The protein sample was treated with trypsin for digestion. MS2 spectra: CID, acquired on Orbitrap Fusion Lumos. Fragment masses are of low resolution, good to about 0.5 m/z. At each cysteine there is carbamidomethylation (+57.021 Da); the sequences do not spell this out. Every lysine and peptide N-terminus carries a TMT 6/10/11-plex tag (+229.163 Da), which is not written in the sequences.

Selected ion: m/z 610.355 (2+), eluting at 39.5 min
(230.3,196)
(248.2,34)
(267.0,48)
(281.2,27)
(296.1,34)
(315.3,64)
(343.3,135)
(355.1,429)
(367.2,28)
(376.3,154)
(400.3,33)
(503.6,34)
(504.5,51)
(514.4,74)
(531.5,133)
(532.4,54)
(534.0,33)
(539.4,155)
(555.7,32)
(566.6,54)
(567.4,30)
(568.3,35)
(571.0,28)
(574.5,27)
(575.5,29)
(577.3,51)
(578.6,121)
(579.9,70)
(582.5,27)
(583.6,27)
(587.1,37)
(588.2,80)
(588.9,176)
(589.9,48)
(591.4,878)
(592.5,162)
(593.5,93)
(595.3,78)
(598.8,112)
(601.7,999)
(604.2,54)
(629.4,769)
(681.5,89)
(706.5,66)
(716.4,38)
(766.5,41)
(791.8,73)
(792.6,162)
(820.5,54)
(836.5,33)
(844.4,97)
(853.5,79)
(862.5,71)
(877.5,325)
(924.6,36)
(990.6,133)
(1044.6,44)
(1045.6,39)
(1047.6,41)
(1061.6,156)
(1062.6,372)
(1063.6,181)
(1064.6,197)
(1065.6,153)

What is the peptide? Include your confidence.
LGNDSQK
Estimated confidence: almost certain

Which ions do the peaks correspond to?
m/z 315.3: a1+
m/z 343.3: b1+
m/z 376.3: y1+
m/z 400.3: b2+
m/z 504.5: y2+
m/z 514.4: b3+
m/z 591.4: y3+
m/z 592.5: y3+ isotope
m/z 601.7: precursor-H2O++
m/z 629.4: b4+
m/z 706.5: y4+
m/z 716.4: b5+
m/z 820.5: y5+
m/z 844.4: b6+
m/z 877.5: y6+

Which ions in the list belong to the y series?
y1, y2, y3, y4, y5 and y6.

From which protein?
Adenylyltransferase and sulfurtransferase MOCS3 (MOCS3, O95396), residues 414 to 420.